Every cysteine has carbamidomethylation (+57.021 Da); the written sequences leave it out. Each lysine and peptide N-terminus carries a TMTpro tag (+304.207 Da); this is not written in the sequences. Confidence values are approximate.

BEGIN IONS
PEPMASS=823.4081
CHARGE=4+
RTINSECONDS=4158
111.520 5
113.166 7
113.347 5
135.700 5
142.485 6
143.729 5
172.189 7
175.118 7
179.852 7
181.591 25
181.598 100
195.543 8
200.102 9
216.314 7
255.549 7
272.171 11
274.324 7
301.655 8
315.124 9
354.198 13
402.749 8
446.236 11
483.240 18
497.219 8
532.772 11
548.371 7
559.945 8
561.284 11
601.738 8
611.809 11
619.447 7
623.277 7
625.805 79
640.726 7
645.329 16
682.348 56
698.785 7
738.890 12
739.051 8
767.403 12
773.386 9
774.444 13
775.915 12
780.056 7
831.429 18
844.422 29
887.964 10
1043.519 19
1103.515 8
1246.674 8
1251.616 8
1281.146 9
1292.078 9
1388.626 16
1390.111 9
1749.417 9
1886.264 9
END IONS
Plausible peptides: {"HHQEEVGELLGQIQGCGAAQAQAQAEAR": "confident, 99%"}
Modified residues: only the fixed ones
Formula: C130[13C]7H221N43[15N]2O47S
Calculated monoisotopic mass: 3289.6183 Da
Mass error: -4.5 ppm
Matched intensity: 46%
Backbone bonds with an ion: 17 of 27
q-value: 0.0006
Organism: Mus musculus
Neutral mass: 3289.603 Da
Annotated peaks: [(175.118, "y1"), (200.102, "internal AQ"), (354.198, "b3 2+"), (446.236, "y4"), (483.240, "b5 2+"), (532.772, "b6 2+"), (561.284, "b7 2+"), (625.805, "b8 2+"), (645.329, "y6"), (682.348, "b9 2+"), (738.890, "b10 2+"), (767.403, "b11 2+"), (773.386, "y7"), (831.429, "b12 2+"), (844.422, "y8"), (887.964, "b13 2+"), (1043.519, "y10"), (1388.626, "y14")]

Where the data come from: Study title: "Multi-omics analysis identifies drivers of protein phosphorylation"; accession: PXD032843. The sample was obtained from Mus musculus. Urea lysis, reduction/alkylation, Lys-C/trypsin digestion, TMT16plex (heart, kidney) or TMT11plex (liver) labelling with pooled reference channel, Fe-NTA phosphopeptide enrichment; nanoLC on Orbitrap Eclipse/Lumos, SPS-MS3, FAIMS. Experimental condition: strain: Collaborative Cross strains (mixed in multiplex); material: heart; treatment: fasted 6 hours; extract: Fe-NTA phosphopeptide enrichment; multiplexed samples: male and female mice of 58 Collaborative Cross strains plus pooled reference. Proteolytic enzyme: trypsin. Frag. method: HCD.